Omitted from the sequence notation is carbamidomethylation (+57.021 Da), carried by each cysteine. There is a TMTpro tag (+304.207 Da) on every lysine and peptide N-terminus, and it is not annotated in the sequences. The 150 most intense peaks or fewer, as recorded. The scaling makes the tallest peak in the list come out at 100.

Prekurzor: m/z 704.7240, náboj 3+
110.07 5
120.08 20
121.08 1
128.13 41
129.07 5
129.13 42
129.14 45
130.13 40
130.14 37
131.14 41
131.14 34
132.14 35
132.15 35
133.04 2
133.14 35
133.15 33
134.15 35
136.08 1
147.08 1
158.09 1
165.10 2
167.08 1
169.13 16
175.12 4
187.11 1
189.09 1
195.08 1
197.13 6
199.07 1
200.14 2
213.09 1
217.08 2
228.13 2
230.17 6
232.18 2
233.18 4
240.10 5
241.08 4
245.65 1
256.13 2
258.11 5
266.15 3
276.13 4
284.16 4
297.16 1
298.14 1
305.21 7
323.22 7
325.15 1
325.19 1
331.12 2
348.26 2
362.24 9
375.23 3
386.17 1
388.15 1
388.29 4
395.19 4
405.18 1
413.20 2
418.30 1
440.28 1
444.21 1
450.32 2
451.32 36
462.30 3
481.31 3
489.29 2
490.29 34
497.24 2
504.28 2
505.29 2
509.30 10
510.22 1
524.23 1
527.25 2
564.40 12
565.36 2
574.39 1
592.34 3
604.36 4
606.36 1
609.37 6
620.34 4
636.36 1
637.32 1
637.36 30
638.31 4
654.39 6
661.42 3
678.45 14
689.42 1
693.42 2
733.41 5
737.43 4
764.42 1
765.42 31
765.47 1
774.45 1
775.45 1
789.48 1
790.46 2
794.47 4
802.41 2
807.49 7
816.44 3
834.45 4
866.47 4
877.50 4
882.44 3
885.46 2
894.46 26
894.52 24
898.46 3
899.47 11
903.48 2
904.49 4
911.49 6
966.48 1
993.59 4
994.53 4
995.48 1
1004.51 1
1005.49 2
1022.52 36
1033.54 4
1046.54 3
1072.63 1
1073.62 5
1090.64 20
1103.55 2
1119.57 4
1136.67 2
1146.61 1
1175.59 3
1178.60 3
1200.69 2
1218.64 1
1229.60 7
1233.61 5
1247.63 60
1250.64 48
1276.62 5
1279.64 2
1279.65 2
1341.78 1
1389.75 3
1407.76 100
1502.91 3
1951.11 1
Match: GQFQEQPVSENLK (very high)
Bonds covered: 12 of 12
Peaks accounted for:
129.14 tag reporter
129.13 tag reporter
128.13 tag reporter
131.14 tag reporter
130.13 tag reporter
130.14 tag reporter
451.32 y(1)
1022.52 b(6)
132.14 tag reporter
132.15 tag reporter
134.15 tag reporter
133.14 tag reporter
490.29 b(2)
131.14 tag reporter
133.15 tag reporter
765.42 b(4)
637.36 b(3)
894.46 b(5)
894.52 y(5)
1090.64 y(7)
120.08 imm F
169.13 PV-CO internal
678.45 y(3)
564.40 y(2)
362.24 b(1)
807.49 y(4)
305.21 tag ion
197.13 PV internal
609.37 a(3)
258.11 QE internal
240.10 QE-H2O internal
1073.62 y(7)-NH3
866.47 a(5)
276.13 QF internal
994.53 a(6)
993.59 y(6)
620.34 b(3)-NH3
284.16 PVS internal
877.50 y(5)-NH3
737.43 a(4)
1119.57 b(7)
266.15 PVS-H2O internal
462.30 a(2)
661.42 y(3)-NH3
331.12 SEN internal
217.08 SE internal
527.25 PVSEN internal
1005.49 b(6)-NH3
790.46 y(4)-NH3
228.13 NL internal
413.20 PVSE internal
1200.69 y(8)-H2O
200.14 NL-CO internal
789.48 y(4)-H2O
189.09 SE-CO internal
1218.64 b(8)
325.19 QPV internal
386.17 QEQ internal
405.18 FQE internal
444.21 SENL internal
1072.63 y(7)-H2O
1004.51 b(6)-H2O
121.08 imm F isotope
187.11 VS internal
199.07 SE-H2O internal
Probable co-eluting peptide: GFPPAEELSR (2+, m/z 703.88): y(1) 175.12, y(3) 375.23, y(4) 504.28, b(2) 509.30, b(3) 606.36, b(5) 774.45, y(8) 898.46

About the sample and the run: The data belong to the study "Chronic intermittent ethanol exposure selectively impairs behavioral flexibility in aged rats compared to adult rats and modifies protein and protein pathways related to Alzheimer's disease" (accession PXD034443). The sample was taken from Rattus norvegicus. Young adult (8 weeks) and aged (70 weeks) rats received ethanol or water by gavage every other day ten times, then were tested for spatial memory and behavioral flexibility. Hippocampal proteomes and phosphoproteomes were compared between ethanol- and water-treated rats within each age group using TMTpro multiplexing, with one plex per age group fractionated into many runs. The enzyme used for digestion was trypsin. The instrument in this experiment was Q Exactive HF.